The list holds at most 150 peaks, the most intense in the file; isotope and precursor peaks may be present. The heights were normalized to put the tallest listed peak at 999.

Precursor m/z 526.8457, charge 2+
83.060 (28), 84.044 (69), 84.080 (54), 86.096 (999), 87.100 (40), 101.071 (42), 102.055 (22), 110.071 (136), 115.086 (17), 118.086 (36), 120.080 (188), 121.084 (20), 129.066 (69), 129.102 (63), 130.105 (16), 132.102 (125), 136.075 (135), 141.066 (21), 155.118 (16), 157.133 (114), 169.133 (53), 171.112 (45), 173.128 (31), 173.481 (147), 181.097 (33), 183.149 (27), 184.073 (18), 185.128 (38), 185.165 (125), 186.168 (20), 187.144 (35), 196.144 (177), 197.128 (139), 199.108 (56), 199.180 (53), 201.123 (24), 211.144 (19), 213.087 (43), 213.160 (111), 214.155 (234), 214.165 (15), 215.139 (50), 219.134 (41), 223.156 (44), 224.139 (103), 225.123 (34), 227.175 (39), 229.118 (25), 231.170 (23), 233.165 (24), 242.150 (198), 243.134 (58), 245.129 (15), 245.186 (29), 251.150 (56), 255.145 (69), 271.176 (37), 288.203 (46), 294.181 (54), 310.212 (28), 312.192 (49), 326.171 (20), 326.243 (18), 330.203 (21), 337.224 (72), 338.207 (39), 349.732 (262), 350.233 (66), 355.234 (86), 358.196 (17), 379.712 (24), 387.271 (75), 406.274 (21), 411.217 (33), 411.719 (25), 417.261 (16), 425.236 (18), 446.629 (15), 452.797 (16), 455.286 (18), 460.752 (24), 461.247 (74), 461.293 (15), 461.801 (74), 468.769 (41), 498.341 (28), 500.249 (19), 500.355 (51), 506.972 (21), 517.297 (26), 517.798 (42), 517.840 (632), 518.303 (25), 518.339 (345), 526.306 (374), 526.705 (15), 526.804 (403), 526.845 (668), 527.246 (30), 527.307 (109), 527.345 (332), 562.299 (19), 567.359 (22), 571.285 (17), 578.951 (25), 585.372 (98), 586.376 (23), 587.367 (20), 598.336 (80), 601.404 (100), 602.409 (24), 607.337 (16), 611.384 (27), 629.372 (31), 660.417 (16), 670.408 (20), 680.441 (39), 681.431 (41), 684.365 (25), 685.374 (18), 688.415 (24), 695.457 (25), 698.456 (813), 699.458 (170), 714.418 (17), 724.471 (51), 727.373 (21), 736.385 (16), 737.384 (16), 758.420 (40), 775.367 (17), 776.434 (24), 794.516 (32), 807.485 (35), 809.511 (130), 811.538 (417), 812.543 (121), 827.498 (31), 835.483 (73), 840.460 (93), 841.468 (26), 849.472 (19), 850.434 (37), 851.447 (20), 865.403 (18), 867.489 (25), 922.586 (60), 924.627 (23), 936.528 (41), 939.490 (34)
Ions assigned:
132.102  y1
288.203  y2
387.271  y3
500.355  y4
601.404  y5
698.456  y6
349.732  y6++
811.538  y7
406.274  y7++
924.627  y8
242.150  b2
355.234  b3
461.293  b8++
271.176  y2-NH3
680.441  y6-H2O
681.431  y6-NH3
794.516  y7-NH3
224.139  b2-H2O
225.123  b2-NH3
337.224  b3-H2O
338.207  b3-NH3
101.071  a1
214.155  a2
517.840  prec-H2O++
526.845  prec++
171.112  int. PT-CO
181.097  int. PT-H2O
183.149  int. LP-CO
185.165  int. LV-CO
187.144  int. TL-CO
197.128  int. TL-H2O
199.108  int. PT
199.180  int. IL-CO
211.144  int. LP
213.160  int. LV
215.139  int. TL
227.175  int. IL
294.181  int. LPT-H2O
312.192  int. LPT
567.359  int. PTLVR
84.044  Q-NH3 immonium
86.096  L/I immonium
87.100  L/I immonium isotope
186.168  int. LV-CO isotope
214.165  int. LV isotope
350.233  y6++ isotope
518.339  prec-H2O++ isotope
527.345  prec++ isotope
602.409  y5 isotope
699.458  y6 isotope
812.543  y7 isotope
Leading candidate: QILPTLVRL, probability 0.99
Mods: none
Chemical formula: C49H89N13O12
Intensity explained: 60%
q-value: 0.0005
Neutral mass: 1051.677 Da

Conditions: In terms of species, the sample is from Homo sapiens. Sample details: run type: fraction series; strain: SK-N-MC expressing HLA-A*02:01; material: cells; health: Ewing sarcoma; treatment: interferon gamma; dose: 100 IU/mL; time: 24 h; extract: HLA class I peptides (bb7.2 immunoprecipitation); fraction: 2. Protease treatment was omitted before the peptides were measured. Instrument: Orbitrap Fusion, HCD.